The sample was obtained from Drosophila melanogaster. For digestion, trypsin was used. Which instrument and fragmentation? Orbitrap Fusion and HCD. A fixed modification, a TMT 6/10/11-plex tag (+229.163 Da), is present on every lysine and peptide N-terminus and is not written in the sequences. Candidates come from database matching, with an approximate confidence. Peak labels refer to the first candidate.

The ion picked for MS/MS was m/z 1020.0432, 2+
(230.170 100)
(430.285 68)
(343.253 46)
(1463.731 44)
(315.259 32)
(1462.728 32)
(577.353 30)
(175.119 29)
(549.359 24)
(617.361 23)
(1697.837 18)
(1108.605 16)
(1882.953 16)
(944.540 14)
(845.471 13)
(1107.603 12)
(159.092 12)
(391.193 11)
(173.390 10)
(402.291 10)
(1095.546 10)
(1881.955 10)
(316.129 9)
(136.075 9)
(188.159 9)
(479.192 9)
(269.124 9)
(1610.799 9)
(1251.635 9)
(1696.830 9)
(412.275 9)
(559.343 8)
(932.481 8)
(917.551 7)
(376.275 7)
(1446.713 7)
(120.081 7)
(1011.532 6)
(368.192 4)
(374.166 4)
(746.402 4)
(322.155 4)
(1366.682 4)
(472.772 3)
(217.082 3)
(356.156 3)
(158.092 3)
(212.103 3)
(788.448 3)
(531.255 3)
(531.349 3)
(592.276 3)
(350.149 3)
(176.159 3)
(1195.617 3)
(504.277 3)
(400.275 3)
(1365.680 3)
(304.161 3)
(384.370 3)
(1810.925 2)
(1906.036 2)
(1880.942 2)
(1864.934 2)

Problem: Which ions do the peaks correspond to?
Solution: y1 +R at 175.12, y2 +E at 304.16, y3 +S at 391.19, y4 +L at 504.28, y5 +L at 617.36, y6 +E at 746.40, y7 +W at 932.48, y8 +Y at 1095.55, y10 +GV at 1251.64, y11 +N at 1365.68, y12 +P at 1462.73, y14 +SF at 1696.83, b1 +L at 343.25, b2 +S at 430.29, b3 +F at 577.35, b5 +PN at 788.45, b6 +G at 845.47, b7 +V at 944.54, b8 +Y at 1107.60, y1-NH3 at 158.09, y3-NH3 at 374.17, b2-H2O at 412.28, b3-H2O at 559.34, a1 at 315.26, a2 at 402.29, a3 at 549.36, parent-NH3^2 at 1011.53, internal-PN at 212.10, internal-SE at 217.08, internal-PNG at 269.12, internal-WE at 316.13, internal-YW-CO at 322.16, internal-YW at 350.15, internal-PNGV at 368.19, internal-YWE at 479.19, internal-PNGVY at 531.26, internal-YWEL at 592.28, Imm-F at 120.08, Imm-Y at 136.08, Imm-W at 159.09, whole tag at 230.17, b8 iso1 at 1108.61, y11 iso1 at 1366.68, y12 iso1 at 1463.73

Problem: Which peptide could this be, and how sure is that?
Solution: LSFPNGVYWELLSER (0.99)

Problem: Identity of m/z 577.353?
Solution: The annotation at m/z 577.353 is b3, which stands for the first 3 residues (LSF), charge 1+.

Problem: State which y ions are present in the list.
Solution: y1, y2, y3, y4, y5, y6, y7, y8, y10, y11, y12 and y14.

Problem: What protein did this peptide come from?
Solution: LD30155p (lost, Q9VN21), residues 242 to 256.

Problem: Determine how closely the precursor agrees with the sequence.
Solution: The calculated m/z equals 1020.0436; accordingly, the error equals -0.4 ppm.